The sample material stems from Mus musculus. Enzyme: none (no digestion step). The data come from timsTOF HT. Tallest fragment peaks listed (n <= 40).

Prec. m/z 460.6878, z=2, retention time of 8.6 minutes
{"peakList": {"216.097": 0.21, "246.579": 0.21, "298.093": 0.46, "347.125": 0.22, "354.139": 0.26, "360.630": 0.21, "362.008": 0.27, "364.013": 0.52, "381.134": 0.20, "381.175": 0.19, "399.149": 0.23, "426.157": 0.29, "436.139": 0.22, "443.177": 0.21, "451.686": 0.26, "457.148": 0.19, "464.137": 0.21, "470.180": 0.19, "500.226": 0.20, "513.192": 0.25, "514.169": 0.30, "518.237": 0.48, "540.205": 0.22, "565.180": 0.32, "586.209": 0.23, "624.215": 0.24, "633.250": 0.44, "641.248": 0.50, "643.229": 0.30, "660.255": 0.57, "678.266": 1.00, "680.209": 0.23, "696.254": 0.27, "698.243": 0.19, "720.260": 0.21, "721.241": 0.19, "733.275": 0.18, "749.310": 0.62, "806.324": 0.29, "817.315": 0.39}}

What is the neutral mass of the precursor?
919.361 Da, which is the difference m/z − 1.00728 multiplied by 2.

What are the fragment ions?
381.175  y3
451.686  precursor-H2O++
500.226  y4-H2O
518.237  y4
540.205  b6
624.215  b7-NH3
641.248  b7
660.255  y6-H2O
678.266  y6
749.310  y7
806.324  y8

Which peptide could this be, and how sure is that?
NGAGCHTNF - very high, 99%

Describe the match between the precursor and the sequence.
Referenced to the computed m/z of 460.6876, the error is +0.4 ppm.

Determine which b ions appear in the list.
b6 and b7.